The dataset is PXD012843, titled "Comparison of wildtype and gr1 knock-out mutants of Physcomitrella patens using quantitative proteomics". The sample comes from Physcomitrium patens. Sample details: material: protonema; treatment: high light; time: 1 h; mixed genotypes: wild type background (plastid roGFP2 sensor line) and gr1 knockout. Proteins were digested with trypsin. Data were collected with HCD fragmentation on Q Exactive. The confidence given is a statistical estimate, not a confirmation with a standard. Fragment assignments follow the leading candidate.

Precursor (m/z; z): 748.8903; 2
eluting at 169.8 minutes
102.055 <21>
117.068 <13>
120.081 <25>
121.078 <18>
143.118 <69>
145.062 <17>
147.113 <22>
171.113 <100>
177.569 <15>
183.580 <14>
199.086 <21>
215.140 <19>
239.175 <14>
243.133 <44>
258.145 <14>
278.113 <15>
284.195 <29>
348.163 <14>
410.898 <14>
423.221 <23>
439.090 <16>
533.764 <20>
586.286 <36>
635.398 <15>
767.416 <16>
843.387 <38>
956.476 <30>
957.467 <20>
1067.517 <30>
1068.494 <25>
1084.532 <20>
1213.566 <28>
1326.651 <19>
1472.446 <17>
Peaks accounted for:
y1	147.113
y3	423.221
y4	586.286
y6	843.387
y7	956.476
y8	1084.532
y9	1213.566
y10	1326.651
b2	171.113
b3	284.195
y2-H2O	258.145
y8-NH3	1067.517
y8-H2O 2+	533.764
a2	143.118
LE-CO internal	215.140
LE internal	243.133
Imm-E	102.055
Imm-F	120.081
Sequence: AVLEQLEQYFEK
ID confidence: probable
Could also be: none close
Elemental formula: C69H105N15O22
Calculated mass: 1495.7559 Da
Protein match: Rubisco LSMT substrate-binding domain-containing protein (LOC112287952, A0A2K1JZJ2)
Protein positions: 452-463
Organism: Physcomitrium patens
Neutral mass: 1495.766 Da
Residues whose order the peaks leave open: A1-V2, E7-Q8, F10-E11